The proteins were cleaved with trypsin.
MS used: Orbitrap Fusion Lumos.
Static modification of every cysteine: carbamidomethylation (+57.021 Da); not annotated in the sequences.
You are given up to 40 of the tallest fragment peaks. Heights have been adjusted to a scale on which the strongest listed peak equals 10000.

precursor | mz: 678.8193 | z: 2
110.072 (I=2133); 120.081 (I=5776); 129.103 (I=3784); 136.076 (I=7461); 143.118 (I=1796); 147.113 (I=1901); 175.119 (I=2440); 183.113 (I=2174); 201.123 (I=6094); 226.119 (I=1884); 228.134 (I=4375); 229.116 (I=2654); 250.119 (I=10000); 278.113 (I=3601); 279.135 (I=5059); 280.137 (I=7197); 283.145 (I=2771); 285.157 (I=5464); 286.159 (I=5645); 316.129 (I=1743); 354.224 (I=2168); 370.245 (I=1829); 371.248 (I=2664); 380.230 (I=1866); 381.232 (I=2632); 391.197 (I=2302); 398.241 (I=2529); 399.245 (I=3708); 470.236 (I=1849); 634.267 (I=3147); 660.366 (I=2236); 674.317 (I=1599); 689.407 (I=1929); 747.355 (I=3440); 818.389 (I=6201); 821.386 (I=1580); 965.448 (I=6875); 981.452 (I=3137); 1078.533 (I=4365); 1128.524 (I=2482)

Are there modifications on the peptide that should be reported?
No.

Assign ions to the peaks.
147.113 [y1+], 634.267 [y5+], 747.355 [y6+], 818.389 [y7+], 981.452 [y8+], 1128.524 [y9+], 229.116 [b2+], 129.103 [y1-H2O+], 201.123 [a2+], 120.081 [Imm-F], 136.076 [Imm-Y]

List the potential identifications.
EVFYALDDQEK
Match confidence: high, 99%

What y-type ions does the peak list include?
y1, y5, y6, y7, y8 and y9.